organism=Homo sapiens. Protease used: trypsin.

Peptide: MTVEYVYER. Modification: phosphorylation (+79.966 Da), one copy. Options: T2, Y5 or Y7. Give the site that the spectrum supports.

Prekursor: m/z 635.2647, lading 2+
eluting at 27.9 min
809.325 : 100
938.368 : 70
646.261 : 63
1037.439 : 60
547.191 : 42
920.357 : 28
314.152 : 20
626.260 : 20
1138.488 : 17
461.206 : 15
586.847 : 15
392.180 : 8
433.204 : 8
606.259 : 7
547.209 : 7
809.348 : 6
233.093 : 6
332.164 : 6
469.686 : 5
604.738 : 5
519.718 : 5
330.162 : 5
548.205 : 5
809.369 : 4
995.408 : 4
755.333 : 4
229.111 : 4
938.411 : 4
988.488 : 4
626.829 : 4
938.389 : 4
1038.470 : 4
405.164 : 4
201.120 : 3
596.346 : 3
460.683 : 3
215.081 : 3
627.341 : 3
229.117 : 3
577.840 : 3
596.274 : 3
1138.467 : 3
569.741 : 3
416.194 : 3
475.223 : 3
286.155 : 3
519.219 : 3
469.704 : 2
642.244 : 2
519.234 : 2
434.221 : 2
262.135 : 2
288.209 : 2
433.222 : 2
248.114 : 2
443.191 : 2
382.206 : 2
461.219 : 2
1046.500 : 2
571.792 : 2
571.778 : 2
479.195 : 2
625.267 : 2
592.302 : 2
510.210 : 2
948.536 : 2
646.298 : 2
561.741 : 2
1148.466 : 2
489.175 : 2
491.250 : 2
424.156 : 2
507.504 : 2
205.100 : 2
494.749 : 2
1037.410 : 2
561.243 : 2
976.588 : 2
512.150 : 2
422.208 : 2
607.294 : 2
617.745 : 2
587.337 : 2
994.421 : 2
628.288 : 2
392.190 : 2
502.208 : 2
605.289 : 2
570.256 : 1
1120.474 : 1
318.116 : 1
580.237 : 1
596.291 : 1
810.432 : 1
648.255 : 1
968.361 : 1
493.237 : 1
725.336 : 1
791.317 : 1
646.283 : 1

The observation of y3 at 547.191 and y4 at 646.261 is consistent with Y7 and inconsistent with Y5. Looking at y4 at 646.261, y5 at 809.325 and y6 at 938.368, the match is with Y7, not with T2. So it is Y7: MTVEYVY[Phospho]ER.

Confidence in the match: 99%
Fragment assignments: a2 = 205.100, b2-H2O = 215.081, VE internal = 229.117, b2 = 233.093, y2-H2O = 286.155, b3-H2O = 314.152, b3 = 332.164, VEY internal = 392.180, y5 2+ = 405.164, b4-H2O = 443.191, y6-H2O 2+ = 460.683, b4 = 461.206, y6 2+ = 469.686, VEYV internal = 491.250, y7-H2O 2+ = 510.210, y7 2+ = 519.219, y3 = 547.191, y8 2+ = 569.741, b5-H2O = 606.259, parent-H2O 2+ = 626.260, y4 = 646.261, y5-H2O = 791.317, y5 = 809.325, y6-H2O = 920.357, y6 = 938.368, y7 = 1037.439, y8-H2O = 1120.474, y8 = 1138.488